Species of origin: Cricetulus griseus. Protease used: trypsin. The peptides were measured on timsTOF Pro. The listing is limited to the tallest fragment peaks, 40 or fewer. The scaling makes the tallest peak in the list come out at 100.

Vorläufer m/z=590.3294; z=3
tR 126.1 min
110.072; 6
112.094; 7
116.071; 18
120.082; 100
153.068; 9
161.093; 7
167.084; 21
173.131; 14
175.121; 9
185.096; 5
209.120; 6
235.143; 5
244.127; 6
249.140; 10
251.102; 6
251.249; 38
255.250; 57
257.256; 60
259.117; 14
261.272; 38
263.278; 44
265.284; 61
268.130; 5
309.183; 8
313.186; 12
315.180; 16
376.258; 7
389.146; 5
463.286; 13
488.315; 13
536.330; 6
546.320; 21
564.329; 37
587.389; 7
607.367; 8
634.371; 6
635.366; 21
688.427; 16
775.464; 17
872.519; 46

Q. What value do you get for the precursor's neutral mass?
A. Mass (neutral) 1767.966 Da, computed as (m/z − 1.00728) × 3.

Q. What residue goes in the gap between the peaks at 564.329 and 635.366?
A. Observed difference: 71.037. Matching residue: alanine (A). Residue mass: 71.037.

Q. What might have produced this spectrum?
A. (tmtpro)-ASTAFDPSTVLLSR
Reliability: 99%

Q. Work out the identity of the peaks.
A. 120.08 F immonium | 175.12 y1 | 376.26 b1 | 463.29 b2 | 488.32 y4 | 536.33 a3 | 546.32 b3-18 | 564.33 b3 | 587.39 y5 | 635.37 b4 | 688.43 y6 | 775.46 y7 | 872.52 y8

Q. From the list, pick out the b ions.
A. b1, b2, b3 and b4.

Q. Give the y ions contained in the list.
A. y1, y4, y5, y6, y7 and y8.

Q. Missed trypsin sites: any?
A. Zero missed sites.